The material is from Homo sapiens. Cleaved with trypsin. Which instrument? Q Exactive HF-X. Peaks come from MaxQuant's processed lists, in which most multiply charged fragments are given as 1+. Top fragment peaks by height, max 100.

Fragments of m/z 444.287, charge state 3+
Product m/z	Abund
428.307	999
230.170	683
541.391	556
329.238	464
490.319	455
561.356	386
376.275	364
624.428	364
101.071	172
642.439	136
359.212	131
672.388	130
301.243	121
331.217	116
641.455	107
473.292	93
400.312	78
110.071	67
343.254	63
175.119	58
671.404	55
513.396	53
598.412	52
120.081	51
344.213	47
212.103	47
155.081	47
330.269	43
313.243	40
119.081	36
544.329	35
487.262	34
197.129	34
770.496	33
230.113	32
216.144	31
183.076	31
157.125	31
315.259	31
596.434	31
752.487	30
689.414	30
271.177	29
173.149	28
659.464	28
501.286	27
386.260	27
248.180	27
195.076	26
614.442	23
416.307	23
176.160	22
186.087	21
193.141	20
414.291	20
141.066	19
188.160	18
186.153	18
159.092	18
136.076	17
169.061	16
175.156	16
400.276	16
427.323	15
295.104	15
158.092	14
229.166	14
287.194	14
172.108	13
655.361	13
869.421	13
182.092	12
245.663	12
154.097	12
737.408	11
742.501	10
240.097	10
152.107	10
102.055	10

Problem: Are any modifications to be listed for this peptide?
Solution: Yes, list a TMT 6/10/11-plex tag on the N-terminus and a TMT 6/10/11-plex tag on K8.

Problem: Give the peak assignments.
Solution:
376.275,y1 +K(tmt)
490.319,y2 +N
245.663,y2^2
561.356,y3 +A
689.414,y4 +Q
329.238,b1 +(tmt)-V
428.307,b2 +V
541.391,b3 +L
642.439,b4 +T
770.496,b5 +Q
473.292,y2-17
544.329,y3-17
671.404,y4-18
672.388,y4-17
624.428,b4-18
752.487,b5-18
301.243,a1
400.312,a2
513.396,a3
614.442,a4
742.501,a5
158.092,int(AN-28)
186.087,int(AN)
212.103,int(TQ-18)
230.113,int(TQ)
101.071,Imm-Q
230.170,cleaved tag

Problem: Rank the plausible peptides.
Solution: (tmt)-VVLTQANK(tmt) (99%)

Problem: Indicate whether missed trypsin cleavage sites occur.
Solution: No.